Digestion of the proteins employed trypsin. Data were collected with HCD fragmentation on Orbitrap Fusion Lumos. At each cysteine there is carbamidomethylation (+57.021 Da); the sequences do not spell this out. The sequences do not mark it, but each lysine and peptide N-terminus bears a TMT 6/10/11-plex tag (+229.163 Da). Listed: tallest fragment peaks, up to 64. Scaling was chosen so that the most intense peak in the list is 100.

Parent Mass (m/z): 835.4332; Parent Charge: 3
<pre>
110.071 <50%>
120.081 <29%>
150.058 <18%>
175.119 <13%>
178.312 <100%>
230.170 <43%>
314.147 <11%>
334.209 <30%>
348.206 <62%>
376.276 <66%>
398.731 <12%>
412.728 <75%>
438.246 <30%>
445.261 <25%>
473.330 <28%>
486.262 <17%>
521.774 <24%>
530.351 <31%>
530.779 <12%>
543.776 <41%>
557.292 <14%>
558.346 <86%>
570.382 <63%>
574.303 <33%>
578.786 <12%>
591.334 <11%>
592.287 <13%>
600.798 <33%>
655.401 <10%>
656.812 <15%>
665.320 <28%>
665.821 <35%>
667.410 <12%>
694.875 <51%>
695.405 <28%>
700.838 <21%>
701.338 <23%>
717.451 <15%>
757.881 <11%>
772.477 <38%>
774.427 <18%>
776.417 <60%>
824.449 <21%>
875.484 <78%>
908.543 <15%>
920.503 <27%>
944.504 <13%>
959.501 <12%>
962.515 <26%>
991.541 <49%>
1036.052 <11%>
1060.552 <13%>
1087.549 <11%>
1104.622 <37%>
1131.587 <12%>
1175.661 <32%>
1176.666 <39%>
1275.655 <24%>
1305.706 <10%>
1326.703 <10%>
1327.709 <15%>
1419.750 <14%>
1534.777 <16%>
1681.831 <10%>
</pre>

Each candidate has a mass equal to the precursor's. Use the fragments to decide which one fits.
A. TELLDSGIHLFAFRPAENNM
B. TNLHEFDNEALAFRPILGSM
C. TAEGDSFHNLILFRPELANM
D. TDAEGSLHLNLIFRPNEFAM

Answer: B (TNLHEFDNEALAFRPILGSM). Matching the b and y ions to the spectrum gives 2 for A, 17 for B, 2 for C and 2 for D.

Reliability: 0.99
Peak labels: 110.071 -> imm(H), 120.081 -> imm(F), 150.058 -> y1, 230.170 -> tag ion, 348.206 -> b4^2, 412.728 -> b5^2, 445.261 -> b2, 486.262 -> b6^2, 530.351 -> a3, 543.776 -> b7^2, 558.346 -> b3, 592.287 -> b8-NH3^2, 600.798 -> b8^2, 656.812 -> b9-NH3^2, 665.320 -> b9^2, 665.821 -> b9^2 M+1, 667.410 -> a4, 695.405 -> b4, 700.838 -> b10^2, 701.338 -> b10^2 M+1, 824.449 -> b5, 920.503 -> y8, 991.541 -> y9, 1087.549 -> y19^2, 1104.622 -> y10, 1175.661 -> y11, 1176.666 -> y11 M+1